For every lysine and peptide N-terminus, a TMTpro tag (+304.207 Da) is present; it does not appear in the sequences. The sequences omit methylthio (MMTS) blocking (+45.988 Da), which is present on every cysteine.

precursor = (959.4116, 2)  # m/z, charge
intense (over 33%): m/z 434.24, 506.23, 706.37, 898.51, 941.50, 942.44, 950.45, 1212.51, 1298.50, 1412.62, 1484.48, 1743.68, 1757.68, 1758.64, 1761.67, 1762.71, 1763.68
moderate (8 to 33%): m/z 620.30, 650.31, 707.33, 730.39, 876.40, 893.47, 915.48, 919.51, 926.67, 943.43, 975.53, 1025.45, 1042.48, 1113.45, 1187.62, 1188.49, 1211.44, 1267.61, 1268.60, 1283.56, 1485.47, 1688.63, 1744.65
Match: EGESGECAVAESEDR (prob. 0.99)
Explained intensity: 49% | Bonds covered: 10 of 14 | Protein: Biorientation of chromosomes in cell division protein 1-like 1 (BOD1L1, Q8NFC6) | Position in protein: 1612-1626 | Organism: Homo sapiens | Residues the ladder does not order: G2-E3, G5-E6, S12-D14
Peak assignments: b1 at 434.24, y4 at 506.23, b3 at 620.30, y6 at 706.37, b4 at 707.33, y8 at 876.40, b6 at 893.47, precursor-H2O²⁺ at 950.45, y9 at 1025.45, b7 at 1042.48, b8 at 1113.45, y11 at 1211.44, b9 at 1212.51, b10 at 1283.56, y12 at 1298.50, b11 at 1412.62, y14 at 1484.48, y14+i at 1485.47, b14 at 1743.68, b14+i at 1744.65

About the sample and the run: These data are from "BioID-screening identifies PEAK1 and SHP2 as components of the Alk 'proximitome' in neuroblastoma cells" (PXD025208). Organism: Homo sapiens. Sample details: strain: neuroblastoma cell line expressing inducible ALK-BirA*; material: cells; extract: streptavidin pull-down of biotinylated proteins. The proteins were cleaved with trypsin. Instrument: Orbitrap Fusion Lumos (fragmentation by CID). MS2 resolution: low (0.5 m/z tolerance).